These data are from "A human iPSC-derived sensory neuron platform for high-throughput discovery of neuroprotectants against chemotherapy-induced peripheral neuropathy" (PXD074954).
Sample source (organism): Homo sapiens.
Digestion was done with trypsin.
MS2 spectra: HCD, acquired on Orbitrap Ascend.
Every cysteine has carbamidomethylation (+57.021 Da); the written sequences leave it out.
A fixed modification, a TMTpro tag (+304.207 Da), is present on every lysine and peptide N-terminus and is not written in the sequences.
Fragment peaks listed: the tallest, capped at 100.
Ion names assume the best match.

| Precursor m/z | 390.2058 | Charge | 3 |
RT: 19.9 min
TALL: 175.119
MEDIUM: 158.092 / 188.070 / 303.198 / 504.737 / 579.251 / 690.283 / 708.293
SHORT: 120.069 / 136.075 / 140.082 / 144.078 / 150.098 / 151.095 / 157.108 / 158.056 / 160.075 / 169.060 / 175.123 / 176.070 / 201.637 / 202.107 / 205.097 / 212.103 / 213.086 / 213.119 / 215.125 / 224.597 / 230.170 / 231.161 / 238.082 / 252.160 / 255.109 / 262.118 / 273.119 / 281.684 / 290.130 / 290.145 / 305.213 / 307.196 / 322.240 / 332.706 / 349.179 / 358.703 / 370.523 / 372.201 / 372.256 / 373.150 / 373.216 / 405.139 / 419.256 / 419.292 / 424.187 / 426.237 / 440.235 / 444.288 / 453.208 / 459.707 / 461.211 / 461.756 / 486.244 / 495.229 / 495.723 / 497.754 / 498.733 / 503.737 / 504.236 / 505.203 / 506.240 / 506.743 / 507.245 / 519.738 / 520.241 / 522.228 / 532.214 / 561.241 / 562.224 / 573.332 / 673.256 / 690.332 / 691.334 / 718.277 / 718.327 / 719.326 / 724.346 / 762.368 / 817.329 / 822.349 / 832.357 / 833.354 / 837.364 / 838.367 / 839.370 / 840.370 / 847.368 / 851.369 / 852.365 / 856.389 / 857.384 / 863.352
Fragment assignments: {"175.119": "y1", "290.145": "y2", "453.208": "y3", "522.228": "y4", "579.251": "y5", "290.130": "y5 2+", "708.293": "y6", "231.161": "b1 2+", "358.703": "b4 2+", "440.235": "b5 2+", "497.754": "b6 2+", "157.108": "y1-H2O", "158.092": "y1-NH3", "273.119": "y2-NH3", "505.203": "y4-NH3", "561.241": "y5-H2O", "562.224": "y5-NH3", "690.283": "y6-H2O", "573.332": "b2-NH3", "405.139": "int(GS(-18.01)YD)", "136.075": "imm Y", "305.213": "tag ion"}
Putative IDs:
#1 REGS(-18.01)YDR, probability 0.90
Elemental formula: C43[13C]7H78N14[15N]2O16 | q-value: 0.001 | Organism: Homo sapiens | Measured neutral mass: 1167.596 Da